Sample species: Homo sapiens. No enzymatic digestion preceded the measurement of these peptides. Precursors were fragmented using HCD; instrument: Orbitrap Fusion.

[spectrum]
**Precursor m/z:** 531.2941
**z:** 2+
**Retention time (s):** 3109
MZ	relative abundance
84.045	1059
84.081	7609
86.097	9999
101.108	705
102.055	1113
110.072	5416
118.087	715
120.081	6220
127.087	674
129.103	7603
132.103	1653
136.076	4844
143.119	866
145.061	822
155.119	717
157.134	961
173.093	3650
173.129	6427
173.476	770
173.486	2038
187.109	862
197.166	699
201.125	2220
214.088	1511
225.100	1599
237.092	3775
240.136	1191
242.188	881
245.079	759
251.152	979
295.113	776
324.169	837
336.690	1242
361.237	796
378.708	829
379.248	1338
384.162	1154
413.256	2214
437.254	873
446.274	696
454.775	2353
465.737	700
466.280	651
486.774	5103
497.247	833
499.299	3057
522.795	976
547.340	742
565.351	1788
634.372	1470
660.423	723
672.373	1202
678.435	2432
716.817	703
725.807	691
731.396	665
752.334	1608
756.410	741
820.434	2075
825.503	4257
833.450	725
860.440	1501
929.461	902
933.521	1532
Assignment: KLHSVLFM[+15.9949]A (confidence 99%)
Mods: oxidation on M8
Formula: C49H80N12O12S
Calculated mass: 1060.5739 Da
Matched intensity: 52%
Protein's organism: Homo sapiens
Observed mass: 1060.574 Da
Order not fixed by the main ion series: K1-L2
Peak assignments: 84.081 K-NH3 immonium | 86.097 L/I immonium | 101.108 a1 | 110.072 H immonium | 120.081 F immonium | 173.093 y2-CH4SO | 237.092 y2 | 242.188 b2 | 324.169 internal-HSV | 361.237 b3-H2O | 379.248 b3 | 384.162 y3 | 413.256 b7 2+ | 437.254 internal-LHSV | 466.280 b4 | 486.774 b8 2+ | 497.247 y4 | 499.299 precursor-CH4SO 2+ | 547.340 b5-H2O | 565.351 b5 | 660.423 b6-H2O | 678.435 b6 | 756.410 y7-CH4SO | 825.503 b7